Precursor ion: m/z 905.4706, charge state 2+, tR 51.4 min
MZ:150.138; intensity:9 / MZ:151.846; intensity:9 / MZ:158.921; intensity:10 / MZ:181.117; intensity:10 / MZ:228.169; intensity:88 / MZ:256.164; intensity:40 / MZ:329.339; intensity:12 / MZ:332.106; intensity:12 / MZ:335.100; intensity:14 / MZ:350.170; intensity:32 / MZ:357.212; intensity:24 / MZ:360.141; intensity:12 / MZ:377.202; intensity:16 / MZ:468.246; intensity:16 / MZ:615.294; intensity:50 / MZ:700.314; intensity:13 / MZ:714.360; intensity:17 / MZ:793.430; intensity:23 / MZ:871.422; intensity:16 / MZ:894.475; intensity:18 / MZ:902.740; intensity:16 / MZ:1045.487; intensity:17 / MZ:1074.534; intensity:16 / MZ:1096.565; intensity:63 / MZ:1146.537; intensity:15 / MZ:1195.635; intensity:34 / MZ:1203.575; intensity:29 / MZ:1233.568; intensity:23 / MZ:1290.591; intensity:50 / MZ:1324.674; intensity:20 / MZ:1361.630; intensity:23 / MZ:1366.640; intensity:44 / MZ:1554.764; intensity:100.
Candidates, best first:
1) (+57.02)-VVTEEVTTTTTTITEK: leaning, 70%
Measured neutral mass: 1808.927 Da
Labelled peaks: 228.169 [a2], 256.164 [b2], 357.212 [b3], 360.141 [TEE internal], 377.202 [y3], 468.246 [b4-H2O], 615.294 [b5], 714.360 [b6], 793.430 [y7], 894.475 [y8], 1096.565 [y10], 1195.635 [y11], 1324.674 [y12], 1554.764 [y14]

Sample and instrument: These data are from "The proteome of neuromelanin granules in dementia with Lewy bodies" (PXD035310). Species: Homo sapiens. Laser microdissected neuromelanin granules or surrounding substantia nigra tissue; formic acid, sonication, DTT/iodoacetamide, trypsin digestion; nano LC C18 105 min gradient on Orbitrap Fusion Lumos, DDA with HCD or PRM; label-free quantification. The peptides come from proteins digested with trypsin. The peptide ions were fragmented by HCD; the mass spectrometer was Orbitrap Fusion Lumos.